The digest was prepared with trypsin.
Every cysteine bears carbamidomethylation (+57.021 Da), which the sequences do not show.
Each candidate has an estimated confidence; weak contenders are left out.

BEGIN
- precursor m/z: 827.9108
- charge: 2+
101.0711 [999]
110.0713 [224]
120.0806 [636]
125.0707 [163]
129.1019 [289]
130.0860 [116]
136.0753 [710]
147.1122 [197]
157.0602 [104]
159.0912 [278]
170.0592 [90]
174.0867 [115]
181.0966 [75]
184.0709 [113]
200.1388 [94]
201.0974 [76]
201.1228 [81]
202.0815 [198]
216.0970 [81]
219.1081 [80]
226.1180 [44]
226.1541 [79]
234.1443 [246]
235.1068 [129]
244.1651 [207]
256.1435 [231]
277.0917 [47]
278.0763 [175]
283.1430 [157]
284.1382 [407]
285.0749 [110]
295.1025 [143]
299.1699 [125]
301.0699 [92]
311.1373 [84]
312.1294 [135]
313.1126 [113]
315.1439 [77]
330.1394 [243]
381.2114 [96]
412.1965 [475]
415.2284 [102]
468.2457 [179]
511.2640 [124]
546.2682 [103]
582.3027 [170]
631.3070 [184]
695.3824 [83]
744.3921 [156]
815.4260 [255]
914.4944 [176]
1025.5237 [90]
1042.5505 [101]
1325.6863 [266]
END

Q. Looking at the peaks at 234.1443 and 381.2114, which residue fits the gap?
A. Peak-to-peak difference 147.0671; matches phenylalanine (F), residue mass 147.0684.

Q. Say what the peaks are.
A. 147.11 [y1 +K], 234.14 [y2 +S], 381.21 [y3 +F], 468.25 [y4 +S], 631.31 [y5 +Y], 744.39 [y6 +L], 815.43 [y7 +A], 914.49 [y8 +V], 1042.55 [y9 +Q], 1325.69 [y11 +PW], 202.08 [b2 +NS], 330.14 [b3 +Q], 129.10 [y1-H2O], 130.09 [y1-NH3], 1025.52 [y9-NH3], 184.07 [b2-H2O], 312.13 [b3-H2O], 313.11 [b3-NH3], 174.09 [a2], 216.10 [SQ internal], 226.12 [QP internal], 235.11 [SF internal], 256.14 [PW-CO internal], 284.14 [PW internal], 299.17 [QVA internal], 315.14 [WQ internal], 412.20 [QPW internal], 511.26 [PWQV internal], 582.30 [PWQVA internal], 695.38 [PWQVAL internal], 101.07 [immonium Q], 120.08 [immonium F], 136.08 [immonium Y], 159.09 [immonium W]

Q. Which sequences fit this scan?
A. NSQPWQVALYSFSK
Match confidence: firm, 99%

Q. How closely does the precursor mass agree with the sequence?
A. Computed m/z 827.9148, giving -4.9 ppm error.